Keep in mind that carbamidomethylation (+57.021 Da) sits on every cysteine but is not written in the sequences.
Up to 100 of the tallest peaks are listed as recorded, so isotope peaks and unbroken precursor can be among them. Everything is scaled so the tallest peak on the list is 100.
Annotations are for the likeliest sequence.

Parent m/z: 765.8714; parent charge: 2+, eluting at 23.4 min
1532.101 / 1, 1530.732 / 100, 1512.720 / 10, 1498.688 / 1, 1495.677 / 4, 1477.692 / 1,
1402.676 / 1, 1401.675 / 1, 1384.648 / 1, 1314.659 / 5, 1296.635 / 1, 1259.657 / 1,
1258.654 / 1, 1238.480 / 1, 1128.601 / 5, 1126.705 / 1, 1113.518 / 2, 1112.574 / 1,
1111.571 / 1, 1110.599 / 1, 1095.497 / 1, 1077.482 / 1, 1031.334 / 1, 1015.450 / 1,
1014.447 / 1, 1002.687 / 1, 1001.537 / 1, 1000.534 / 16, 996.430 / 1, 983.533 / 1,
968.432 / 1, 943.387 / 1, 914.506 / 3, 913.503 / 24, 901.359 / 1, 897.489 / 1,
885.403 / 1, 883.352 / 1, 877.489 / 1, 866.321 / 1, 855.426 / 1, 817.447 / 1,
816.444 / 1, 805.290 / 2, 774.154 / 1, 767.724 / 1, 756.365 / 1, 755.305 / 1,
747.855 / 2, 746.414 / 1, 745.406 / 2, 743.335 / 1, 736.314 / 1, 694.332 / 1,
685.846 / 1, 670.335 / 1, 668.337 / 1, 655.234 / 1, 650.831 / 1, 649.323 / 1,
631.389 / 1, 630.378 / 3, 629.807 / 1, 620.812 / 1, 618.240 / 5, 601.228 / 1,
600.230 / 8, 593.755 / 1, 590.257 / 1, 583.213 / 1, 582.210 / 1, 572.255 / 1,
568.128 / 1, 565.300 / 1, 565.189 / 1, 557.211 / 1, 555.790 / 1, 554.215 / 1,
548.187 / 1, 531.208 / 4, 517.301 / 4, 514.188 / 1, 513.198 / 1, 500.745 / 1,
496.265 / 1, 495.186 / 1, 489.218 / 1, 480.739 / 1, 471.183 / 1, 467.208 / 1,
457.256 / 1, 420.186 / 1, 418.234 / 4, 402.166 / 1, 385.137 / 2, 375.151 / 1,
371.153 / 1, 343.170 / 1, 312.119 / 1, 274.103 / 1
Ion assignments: 418.234 y4, 517.301 y5 +V, 630.378 y6 +I, 745.406 y7 +D, 816.444 y8 +A, 913.503 y9 +P, 457.256 y9^2+, 1000.534 y10 +S, 1128.601 y11 +Q, 1314.659 y13 +GE, 1401.675 y14 +S, 274.103 b3 +ESG, 531.208 b5 +EQ, 618.240 b6 +S, 901.359 b9 +PAD, 1014.447 b10 +I, 1113.518 b11 +V, 1384.648 b14 +GDV, 1110.599 y11-H2O, 1111.571 y11-NH3, 555.790 y11-H2O^2+, 620.812 y12-NH3^2+, 1296.635 y13-H2O, 649.323 y13-NH3^2+, 385.137 b4-H2O, 513.198 b5-H2O, 514.188 b5-NH3, 600.230 b6-H2O, 883.352 b9-H2O, 996.430 b10-H2O, 1095.497 b11-H2O, 1530.732 precursor, 402.166 internal SGEQ, 601.228 b6-H2O isotope, 746.414 y7 isotope, 817.447 y8 isotope, 914.506 y9 isotope, 1001.537 y10 isotope, 1015.450 b10 isotope, 1112.574 y11-NH3 isotope
Possible peptides:
  ESGEQSPADIVGDVK (prob. 99%)
Mods: none
Formula: C63H103N17O27
Error: +4.8 ppm
Bond coverage: 12 of 14
Observed mass: 1529.728 Da

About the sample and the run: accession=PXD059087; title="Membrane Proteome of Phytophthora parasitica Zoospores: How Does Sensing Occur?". Sample origin: Phytophthora nicotianae. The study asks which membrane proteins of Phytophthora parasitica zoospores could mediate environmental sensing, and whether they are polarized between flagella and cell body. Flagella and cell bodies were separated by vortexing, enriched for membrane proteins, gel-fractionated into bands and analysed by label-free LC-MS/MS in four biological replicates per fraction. Experimental condition: material: zoospore flagella membrane fraction; time: zoospore stage; medium: V8 liquid medium, then 2% water agar for 7 days, zoospores released in water; extract: membrane-enriched (Mem-PER), SDS-PAGE gel band in-gel tryptic digest. The proteins were cleaved with trypsin. Note that the instrument was timsTOF Pro.